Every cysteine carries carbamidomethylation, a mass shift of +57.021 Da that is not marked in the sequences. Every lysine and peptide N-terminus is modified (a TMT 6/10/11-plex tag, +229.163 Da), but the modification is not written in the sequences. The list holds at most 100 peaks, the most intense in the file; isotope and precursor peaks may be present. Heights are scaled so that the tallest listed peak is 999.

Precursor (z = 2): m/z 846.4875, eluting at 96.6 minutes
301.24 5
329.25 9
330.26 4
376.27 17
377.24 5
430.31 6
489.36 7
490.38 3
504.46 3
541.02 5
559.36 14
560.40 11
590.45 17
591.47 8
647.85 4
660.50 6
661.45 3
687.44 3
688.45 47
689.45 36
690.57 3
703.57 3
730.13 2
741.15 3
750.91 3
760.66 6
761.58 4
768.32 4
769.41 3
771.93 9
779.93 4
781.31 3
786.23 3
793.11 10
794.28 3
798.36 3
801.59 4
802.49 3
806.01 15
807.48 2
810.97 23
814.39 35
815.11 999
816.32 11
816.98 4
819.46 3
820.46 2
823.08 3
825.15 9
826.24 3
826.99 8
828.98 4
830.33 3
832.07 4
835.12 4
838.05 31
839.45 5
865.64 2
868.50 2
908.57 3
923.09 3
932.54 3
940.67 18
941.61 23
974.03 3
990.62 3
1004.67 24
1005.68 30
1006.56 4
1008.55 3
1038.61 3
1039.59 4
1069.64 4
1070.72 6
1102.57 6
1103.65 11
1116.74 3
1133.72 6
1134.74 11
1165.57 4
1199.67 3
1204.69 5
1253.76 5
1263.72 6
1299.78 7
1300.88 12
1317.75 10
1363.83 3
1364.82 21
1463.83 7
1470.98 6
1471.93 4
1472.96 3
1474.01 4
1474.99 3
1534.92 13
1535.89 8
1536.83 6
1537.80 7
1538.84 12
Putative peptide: VTEEPM[+15.9949]GITLK
Probability: 0.90
Next best: none
Modified residues: oxidation on M6
Molecular formula: C69[13C]8H132N14[15N]2O23S
Monoisotopic mass: 1690.9581 Da
Explained intensity: 4%
Backbone bonds with an ion: 1 of 10
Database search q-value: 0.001
Protein's organism: Homo sapiens
Neutral mass: 1690.960 Da
Annotation: y7 1004.67, b4 688.45

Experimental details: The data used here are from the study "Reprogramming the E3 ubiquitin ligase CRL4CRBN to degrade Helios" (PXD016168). The sample is from Homo sapiens. Sample conditions: run type: fraction series; strain: Jurkat; material: cells; health: T-cell acute lymphoblastic leukemia cell line; time: 4 hours; tmt channels: vehicle (DMSO) x3, ALV1 1 µM, ALV2 1 µM; fraction: 12. The protease here was trypsin. How were the spectra acquired? On Orbitrap Fusion Lumos, using CID. Fragment masses are of low resolution, good to about 0.5 m/z.